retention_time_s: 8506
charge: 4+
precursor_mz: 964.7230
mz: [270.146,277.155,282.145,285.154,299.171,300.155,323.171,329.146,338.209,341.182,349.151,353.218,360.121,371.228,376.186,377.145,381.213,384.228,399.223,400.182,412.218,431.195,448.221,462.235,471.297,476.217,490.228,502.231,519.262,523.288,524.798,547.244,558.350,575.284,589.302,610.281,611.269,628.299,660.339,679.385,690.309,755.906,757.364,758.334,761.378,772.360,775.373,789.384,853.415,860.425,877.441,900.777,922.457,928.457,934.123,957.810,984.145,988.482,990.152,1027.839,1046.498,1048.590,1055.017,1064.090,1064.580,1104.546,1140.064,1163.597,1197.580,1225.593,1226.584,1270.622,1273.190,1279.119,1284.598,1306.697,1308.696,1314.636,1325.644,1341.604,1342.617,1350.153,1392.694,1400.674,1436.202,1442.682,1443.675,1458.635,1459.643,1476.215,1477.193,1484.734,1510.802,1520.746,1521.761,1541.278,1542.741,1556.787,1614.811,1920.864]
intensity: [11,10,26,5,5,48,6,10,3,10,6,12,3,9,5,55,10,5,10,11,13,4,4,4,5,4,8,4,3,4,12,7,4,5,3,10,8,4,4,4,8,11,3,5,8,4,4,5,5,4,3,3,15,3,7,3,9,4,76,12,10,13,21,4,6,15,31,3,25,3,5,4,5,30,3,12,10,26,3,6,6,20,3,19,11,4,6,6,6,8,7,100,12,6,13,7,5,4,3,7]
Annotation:
mz,ion
270.15,internal PAT
277.16,internal LY
282.15,b3-H2O
299.17,internal AVQ
300.16,b3
329.15,internal VND
341.18,internal PATA
371.23,a4
376.19,internal DFL
377.15,internal NDF
381.21,b4-H2O
384.23,internal VAVN
399.22,b4
400.18,internal AVND
412.22,y10^3
476.22,internal VNDF
490.23,internal NDFL
524.80,y8^2
558.35,y4
575.28,internal PATAAY
610.28,b6-H2O
611.27,b6-NH3
628.30,b6
755.91,y12^2
757.36,b7-H2O
758.33,b7-NH3
775.37,b7
922.46,y15^2
934.12,y24^3
957.81,y25^3
990.15,y26^3
1027.84,y27^3
1046.50,y17-NH3^2
1048.59,y8
1055.02,y17^2
1104.55,y18^2
1140.06,y19^2
1163.60,y9
1197.58,y20^2
1270.62,y21-NH3^2
1279.12,y21^2
1314.64,y22^2
1350.15,y23^2
1400.67,y24^2
1436.20,y25^2
1476.22,y26-NH3^2
1477.19,b27-H2O^2
1484.73,y26^2
1510.80,y12
1541.28,y27^2
1614.81,y28^2
Proposed peptide: EVAVNDFLPATAAYDAVQHSMDLYADYVVENLRR
Confidence: 99%
PTMs: none
Molecular formula: C171H259N45O55S
Theoretical neutral mass: 3854.8574 Da
Precursor mass error: +1.4 ppm
Matched intensity: 75%
Backbone bonds with an ion: 20 of 33
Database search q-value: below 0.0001
Stretches of unproven order: E1-A3, N5-D6, Q18-H19, S20-D22, L23-Y24, Y27-E30, N31-R34

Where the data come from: Source species: Arabidopsis thaliana. Proteins were proteolysed with trypsin. Acquired on Q Exactive Plus.